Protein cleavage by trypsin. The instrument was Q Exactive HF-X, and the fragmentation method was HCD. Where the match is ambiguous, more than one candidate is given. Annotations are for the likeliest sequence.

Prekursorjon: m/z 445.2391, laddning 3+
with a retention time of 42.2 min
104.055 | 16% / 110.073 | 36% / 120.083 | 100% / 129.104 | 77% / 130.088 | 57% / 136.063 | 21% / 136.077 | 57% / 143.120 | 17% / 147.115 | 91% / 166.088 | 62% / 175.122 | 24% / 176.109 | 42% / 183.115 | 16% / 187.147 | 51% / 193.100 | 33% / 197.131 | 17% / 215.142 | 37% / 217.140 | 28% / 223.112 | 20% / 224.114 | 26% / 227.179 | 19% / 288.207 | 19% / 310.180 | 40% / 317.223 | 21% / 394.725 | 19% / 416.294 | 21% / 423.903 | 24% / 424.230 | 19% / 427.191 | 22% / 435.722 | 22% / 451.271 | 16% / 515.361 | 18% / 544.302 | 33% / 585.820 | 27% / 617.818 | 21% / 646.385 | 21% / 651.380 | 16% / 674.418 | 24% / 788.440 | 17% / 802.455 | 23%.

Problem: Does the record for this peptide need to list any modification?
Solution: Yes. On the peptide: oxidation on M2.

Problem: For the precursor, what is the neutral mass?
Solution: 1332.695 Da, where the mass equals 3 times (m/z − 1.00728).

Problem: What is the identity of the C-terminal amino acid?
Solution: Lysine [K].

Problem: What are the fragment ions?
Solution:
y1	147.115
y2	310.180
y5	651.380
y6	788.440
y6^2	394.725
y7^2	451.271
y9^2	544.302
y10^2	617.818
y1-H2O	129.104
y1-NH3	130.088
y10-CH4SO^2	585.820
b2-CH4SO	183.115
p-CH4SO^3	423.903
imm. M	104.055
imm. H	110.073
imm. Y	136.077

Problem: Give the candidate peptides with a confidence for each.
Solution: VM[Oxidation]GELHDILYK, 99%

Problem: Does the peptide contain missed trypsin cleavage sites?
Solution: No missed sites.

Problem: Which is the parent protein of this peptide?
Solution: Ribonuclease R (rnr, A0A9Q3XT72, Leuconostoc gasicomitatum), residues 403 to 413.

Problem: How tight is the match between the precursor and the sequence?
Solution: The calculated m/z is 445.2322, so the error is +15.5 ppm.

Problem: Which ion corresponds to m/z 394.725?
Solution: m/z 394.725: y6^2, the last 6 residues (HDILYK), charge 2+.